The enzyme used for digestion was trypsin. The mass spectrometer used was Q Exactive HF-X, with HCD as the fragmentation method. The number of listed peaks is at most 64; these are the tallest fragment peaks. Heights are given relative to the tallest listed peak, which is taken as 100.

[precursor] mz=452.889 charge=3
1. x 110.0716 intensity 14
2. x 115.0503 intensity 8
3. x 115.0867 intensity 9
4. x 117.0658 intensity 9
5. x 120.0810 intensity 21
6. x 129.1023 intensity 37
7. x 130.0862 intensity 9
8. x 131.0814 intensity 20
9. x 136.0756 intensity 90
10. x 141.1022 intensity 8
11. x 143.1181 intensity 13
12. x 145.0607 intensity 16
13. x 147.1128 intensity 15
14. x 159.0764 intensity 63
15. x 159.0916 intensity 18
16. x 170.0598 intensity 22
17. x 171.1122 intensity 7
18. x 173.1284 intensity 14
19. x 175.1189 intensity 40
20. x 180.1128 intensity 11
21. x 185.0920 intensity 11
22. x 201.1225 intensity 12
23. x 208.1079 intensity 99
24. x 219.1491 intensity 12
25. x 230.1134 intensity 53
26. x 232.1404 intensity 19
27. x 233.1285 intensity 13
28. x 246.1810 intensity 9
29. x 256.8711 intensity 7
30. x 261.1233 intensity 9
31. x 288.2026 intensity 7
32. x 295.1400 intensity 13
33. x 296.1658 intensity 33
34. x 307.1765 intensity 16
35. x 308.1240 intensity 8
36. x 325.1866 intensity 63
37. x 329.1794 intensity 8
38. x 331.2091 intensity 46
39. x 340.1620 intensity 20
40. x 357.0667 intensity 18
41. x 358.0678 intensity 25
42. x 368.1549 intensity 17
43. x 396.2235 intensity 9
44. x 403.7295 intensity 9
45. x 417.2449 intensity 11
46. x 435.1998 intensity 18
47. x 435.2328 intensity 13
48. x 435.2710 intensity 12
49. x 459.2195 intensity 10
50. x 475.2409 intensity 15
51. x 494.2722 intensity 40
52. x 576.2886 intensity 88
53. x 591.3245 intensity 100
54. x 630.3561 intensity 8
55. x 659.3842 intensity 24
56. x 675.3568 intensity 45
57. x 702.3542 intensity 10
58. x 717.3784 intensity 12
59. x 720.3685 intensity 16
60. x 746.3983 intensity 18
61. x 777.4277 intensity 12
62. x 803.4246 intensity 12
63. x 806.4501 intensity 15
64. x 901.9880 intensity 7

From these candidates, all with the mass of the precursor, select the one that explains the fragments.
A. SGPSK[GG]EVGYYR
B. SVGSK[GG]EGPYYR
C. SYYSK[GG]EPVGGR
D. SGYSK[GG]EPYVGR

Answer D: SGYSK[GG]EPYVGR.

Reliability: high, 99%
Peak annotations:
mz,ion
175.1189,y1
232.1404,y2
331.2091,y3
494.2722,y4
591.3245,y5
296.1658,y5²⁺
720.3685,y6
145.0607,b2
308.1240,b3
702.3542,y6-H2O
117.0658,a2
459.2195,SK[GG]E internal
136.0756,Y immonium